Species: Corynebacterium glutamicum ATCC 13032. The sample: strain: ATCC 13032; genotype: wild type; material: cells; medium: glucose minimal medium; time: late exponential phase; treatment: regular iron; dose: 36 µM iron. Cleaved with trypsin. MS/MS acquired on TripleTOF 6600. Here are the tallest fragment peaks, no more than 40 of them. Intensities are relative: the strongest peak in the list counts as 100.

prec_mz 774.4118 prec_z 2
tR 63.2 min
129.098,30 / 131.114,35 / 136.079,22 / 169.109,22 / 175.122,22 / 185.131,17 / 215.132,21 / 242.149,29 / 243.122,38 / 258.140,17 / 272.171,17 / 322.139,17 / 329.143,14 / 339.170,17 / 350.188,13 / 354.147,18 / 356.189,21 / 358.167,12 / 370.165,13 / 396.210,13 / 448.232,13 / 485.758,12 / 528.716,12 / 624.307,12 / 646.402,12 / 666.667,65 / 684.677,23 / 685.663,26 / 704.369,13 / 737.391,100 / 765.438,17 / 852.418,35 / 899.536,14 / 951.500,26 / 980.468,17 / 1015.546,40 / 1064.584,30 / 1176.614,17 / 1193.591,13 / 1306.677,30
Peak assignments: 175.12 [y1], 242.15 [b2], 322.14 [internal-GYT], 339.17 [b3-NH3], 356.19 [b3], 624.31 [y6], 737.39 [y7], 852.42 [y8], 951.50 [y9], 1064.58 [y10], 1306.68 [y12]
Peptide matches:
1. LQNQLVDIAGGYTR | 99%
Chemical formula: C67H110N20O22
Explained intensity: 36%
Backbone bonds with an ion: 8 of 13
Protein: Aconitate hydratase A (acn, Q8NQ98)
Precursor neutral mass: 1546.809 Da